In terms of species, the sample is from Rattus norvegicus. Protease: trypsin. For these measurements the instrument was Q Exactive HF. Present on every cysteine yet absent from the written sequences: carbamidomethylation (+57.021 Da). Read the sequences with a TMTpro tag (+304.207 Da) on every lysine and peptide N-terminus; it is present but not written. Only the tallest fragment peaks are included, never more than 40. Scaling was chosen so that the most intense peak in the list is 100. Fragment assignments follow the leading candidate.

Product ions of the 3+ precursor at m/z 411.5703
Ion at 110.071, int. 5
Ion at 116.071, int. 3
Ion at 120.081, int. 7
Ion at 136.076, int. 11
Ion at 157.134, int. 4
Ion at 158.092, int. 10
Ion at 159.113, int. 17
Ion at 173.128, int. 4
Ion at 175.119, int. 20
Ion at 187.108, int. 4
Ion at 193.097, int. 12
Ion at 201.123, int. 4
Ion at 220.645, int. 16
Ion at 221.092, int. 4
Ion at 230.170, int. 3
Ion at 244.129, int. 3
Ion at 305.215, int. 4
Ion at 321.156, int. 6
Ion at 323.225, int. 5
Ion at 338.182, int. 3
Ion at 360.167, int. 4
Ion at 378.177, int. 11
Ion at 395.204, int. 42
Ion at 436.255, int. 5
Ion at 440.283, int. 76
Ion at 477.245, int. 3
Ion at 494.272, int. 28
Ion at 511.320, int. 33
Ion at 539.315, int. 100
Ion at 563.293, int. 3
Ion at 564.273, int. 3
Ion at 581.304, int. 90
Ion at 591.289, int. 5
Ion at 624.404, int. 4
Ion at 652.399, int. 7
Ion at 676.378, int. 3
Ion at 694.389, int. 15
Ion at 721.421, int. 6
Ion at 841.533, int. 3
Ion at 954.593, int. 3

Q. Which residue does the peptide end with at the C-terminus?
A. R = arginine.

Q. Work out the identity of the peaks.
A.
- y1, 175.119
- y2, 338.182
- y3, 395.204
- y4, 494.272
- y5, 581.304
- y6, 694.389
- b2, 539.315
- b3, 652.399
- y1-17, 158.092
- y2-17, 321.156
- y3-17, 378.177
- y4-17, 477.245
- y5-18, 563.293
- y5-17, 564.273
- y6-18, 676.378
- b4-18, 721.421
- a1, 440.283
- a2, 511.320
- a3, 624.404
- int(SV-28), 159.113
- int(LS-28), 173.128
- int(SV), 187.108
- int(GY-28), 193.097
- int(LS), 201.123
- int(GY), 221.092
- int(SVG), 244.129
- imm. Y, 136.076
- whole tag, 305.215

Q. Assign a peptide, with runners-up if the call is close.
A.
1) YALSVGYR 99%

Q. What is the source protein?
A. Aldo-keto reductase family 1 member A1 (Akr1a1, P51635), residues 35 to 42.

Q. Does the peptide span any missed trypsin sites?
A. There are none.

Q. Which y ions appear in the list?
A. y1, y2, y3, y4, y5 and y6.

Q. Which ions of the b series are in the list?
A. b2 and b3.